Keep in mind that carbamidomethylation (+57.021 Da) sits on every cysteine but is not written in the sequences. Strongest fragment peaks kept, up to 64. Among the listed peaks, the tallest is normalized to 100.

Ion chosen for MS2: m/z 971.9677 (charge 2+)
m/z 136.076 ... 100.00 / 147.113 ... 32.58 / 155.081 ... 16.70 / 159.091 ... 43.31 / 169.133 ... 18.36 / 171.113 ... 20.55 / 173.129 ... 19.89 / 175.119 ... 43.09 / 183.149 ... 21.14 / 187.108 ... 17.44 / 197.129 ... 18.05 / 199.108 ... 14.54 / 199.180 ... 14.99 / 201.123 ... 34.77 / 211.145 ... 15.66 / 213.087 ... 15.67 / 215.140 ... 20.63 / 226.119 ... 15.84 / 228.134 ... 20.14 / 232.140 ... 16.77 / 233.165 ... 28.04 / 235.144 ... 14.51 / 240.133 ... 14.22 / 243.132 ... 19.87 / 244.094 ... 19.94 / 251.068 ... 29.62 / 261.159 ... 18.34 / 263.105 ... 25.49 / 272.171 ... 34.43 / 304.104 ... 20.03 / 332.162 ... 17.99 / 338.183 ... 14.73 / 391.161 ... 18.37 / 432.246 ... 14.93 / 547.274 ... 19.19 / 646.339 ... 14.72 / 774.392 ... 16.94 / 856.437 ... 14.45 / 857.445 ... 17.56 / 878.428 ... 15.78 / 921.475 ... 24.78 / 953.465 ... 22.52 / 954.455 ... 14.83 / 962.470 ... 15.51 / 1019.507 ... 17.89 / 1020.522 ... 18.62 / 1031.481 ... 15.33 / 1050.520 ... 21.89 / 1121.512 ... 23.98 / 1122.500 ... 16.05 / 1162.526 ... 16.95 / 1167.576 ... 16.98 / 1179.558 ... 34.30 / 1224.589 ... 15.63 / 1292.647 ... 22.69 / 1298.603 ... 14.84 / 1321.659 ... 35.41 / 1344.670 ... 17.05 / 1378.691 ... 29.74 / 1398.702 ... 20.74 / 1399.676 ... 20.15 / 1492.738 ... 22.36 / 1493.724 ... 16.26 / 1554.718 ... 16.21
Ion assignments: 147.113 [y1] | 432.246 [y4] | 547.274 [y5] | 646.339 [y6] | 774.392 [y7] | 921.475 [y8] | 1050.520 [y9] | 1179.558 [y10] | 1292.647 [y11] | 1554.718 [y13] | 261.159 [b2] | 1162.526 [y10-NH3] | 1378.691 [b11-H2O] | 1493.724 [b12-H2O] | 233.165 [a2] | 391.161 [internal-FQD]
Assignment: LFQDFLEEFQVDGEVK 90%
Mods: none; Formula: C90H131N19O29; Error: -7.8 ppm; Intensity explained: 25%; Bonds covered: 11 of 15; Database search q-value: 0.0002; Observed mass: 1941.921 Da; Order taken from the database: L1-F2, D4-F5, G13-V15

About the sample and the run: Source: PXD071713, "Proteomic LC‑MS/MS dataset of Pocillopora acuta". The analysed material came from Pocillopora acuta. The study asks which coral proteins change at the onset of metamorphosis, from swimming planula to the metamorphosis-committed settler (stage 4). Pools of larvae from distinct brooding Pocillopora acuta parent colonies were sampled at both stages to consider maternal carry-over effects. Enzyme: trypsin. Fragmentation: HCD; instrument: Q Exactive HF.